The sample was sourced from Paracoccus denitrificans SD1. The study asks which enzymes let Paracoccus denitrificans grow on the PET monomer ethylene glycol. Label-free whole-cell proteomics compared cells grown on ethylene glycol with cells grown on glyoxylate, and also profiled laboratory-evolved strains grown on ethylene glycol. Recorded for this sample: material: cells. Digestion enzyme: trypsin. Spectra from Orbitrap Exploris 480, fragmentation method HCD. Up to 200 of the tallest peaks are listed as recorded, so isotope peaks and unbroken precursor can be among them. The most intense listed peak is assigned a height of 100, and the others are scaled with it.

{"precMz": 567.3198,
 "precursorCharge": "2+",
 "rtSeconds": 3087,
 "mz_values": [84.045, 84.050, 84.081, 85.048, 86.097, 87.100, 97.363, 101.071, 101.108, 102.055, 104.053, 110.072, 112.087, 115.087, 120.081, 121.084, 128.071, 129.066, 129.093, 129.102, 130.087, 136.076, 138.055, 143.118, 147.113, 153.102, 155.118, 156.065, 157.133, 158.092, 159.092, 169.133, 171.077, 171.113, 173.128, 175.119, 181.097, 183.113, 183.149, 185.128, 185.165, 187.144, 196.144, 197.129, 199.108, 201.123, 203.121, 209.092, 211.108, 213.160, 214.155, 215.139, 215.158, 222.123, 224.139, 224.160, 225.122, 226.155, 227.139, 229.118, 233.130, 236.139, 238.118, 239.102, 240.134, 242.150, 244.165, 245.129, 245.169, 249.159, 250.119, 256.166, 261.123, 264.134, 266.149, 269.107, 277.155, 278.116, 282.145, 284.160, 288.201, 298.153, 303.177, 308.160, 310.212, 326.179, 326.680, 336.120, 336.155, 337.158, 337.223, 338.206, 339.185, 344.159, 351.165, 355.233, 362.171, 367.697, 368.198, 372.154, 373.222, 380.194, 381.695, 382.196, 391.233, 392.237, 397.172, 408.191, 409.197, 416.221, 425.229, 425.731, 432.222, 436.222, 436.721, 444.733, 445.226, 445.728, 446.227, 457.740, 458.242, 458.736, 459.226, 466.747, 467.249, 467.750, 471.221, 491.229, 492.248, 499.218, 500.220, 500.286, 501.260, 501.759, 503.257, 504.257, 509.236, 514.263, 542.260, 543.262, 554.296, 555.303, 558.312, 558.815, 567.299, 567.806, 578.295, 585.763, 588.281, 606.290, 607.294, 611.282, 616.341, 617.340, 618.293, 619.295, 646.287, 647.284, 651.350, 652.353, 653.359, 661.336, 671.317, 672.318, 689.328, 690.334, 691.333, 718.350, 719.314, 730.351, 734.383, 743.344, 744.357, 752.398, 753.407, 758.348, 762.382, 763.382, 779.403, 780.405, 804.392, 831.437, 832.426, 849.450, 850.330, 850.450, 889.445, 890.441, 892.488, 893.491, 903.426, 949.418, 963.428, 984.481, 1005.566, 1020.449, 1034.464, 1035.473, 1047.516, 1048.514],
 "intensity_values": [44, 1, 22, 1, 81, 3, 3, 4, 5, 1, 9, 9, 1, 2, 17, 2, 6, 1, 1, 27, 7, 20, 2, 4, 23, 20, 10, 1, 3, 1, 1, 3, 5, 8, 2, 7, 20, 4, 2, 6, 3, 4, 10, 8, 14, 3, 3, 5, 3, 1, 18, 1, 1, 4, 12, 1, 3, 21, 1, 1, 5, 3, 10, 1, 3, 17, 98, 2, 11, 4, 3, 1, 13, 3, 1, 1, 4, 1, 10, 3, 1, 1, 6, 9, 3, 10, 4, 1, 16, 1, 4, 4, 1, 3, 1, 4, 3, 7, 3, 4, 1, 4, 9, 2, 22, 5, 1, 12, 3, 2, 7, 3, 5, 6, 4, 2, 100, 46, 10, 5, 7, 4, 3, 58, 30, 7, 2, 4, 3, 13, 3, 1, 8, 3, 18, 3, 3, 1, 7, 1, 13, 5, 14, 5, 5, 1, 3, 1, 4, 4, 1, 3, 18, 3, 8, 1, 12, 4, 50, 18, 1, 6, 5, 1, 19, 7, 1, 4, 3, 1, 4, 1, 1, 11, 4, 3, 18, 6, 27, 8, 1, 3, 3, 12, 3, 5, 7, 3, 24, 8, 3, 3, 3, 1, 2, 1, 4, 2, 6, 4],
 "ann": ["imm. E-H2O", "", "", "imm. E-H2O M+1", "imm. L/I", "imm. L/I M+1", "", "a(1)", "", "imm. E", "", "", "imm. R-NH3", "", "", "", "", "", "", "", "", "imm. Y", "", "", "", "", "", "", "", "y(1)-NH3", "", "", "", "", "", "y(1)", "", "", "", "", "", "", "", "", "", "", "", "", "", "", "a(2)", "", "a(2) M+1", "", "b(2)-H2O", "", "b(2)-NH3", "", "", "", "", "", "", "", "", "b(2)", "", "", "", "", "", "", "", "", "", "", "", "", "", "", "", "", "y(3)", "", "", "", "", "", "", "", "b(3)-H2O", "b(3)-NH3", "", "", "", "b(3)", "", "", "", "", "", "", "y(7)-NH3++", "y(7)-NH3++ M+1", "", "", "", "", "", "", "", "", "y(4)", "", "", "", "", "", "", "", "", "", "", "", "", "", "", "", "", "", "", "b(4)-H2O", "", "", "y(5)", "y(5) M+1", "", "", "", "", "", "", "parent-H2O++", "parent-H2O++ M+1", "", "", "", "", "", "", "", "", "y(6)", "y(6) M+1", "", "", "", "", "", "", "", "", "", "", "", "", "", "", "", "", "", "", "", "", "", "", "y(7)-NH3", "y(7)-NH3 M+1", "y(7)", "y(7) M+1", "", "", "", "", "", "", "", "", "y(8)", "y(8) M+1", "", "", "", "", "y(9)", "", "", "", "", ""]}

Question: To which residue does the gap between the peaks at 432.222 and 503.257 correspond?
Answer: Subtraction gives 71.035, which matches the residue mass of alanine (A) (71.037).

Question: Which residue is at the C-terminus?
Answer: Arginine, symbol R.

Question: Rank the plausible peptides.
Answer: QLIYLAEGAR
Match confidence: 0.99
Other contenders: none in contention

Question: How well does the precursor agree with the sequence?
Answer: Theory gives m/z 567.3193; the error is then +0.9 ppm.

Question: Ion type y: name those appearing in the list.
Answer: y1, y3, y4, y5, y6, y7, y8 and y9.